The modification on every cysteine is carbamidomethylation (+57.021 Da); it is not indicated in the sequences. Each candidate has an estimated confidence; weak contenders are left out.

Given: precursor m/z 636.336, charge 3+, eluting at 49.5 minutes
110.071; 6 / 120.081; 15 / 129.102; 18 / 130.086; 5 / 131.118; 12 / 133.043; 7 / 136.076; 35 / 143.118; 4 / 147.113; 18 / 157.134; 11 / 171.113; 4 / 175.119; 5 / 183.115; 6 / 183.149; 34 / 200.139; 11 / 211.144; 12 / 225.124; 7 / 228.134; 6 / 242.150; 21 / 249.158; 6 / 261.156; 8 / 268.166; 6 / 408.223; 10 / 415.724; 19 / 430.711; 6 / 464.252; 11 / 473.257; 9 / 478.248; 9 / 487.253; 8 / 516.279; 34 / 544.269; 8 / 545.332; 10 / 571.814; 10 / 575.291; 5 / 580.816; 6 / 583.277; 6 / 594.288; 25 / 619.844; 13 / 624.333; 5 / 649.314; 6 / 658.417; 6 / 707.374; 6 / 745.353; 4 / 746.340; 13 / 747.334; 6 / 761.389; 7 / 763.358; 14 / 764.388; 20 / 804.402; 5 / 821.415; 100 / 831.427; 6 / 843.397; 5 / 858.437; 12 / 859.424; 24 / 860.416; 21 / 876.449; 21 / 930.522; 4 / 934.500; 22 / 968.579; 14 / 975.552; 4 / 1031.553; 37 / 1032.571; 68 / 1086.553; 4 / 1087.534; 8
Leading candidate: QVDKEYLPIGGLGEFNK, probability 0.99
Molecular formula: C87H135N21O27
Matched intensity: 62%
Cleavages seen: 11 of 16
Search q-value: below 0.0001
Measured neutral mass: 1905.986 Da
Explained peaks:
120.081: Imm-F
129.102: y1-H2O
130.086: y1-NH3
136.076: Imm-Y
143.118: int. IG-CO
147.113: y1
171.113: int. IG
183.149: int. LP-CO
200.139: a2
211.144: int. LP
228.134: b2
261.156: y2
268.166: int. PIG
408.223: y3
478.248: b8-H2O 2+
487.253: b8 2+
516.279: y10 2+
583.277: b5-NH3
594.288: y5
707.374: y6
745.353: b6-H2O
746.340: b6-NH3
763.358: b6
764.388: y7
821.415: y8
831.427: y15-H2O 2+
858.437: b7-H2O
859.424: b7-NH3
876.449: b7
934.500: y9
1031.553: y10

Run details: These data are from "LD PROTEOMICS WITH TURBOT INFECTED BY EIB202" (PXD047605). The specimen is from Scophthalmus maximus. Sample conditions: material: liver lipid droplets; time: 48 hours post-injection; treatment: PBS injection (control). Proteins were cut into peptides with trypsin. Run on Q Exactive HF, fragmented with HCD.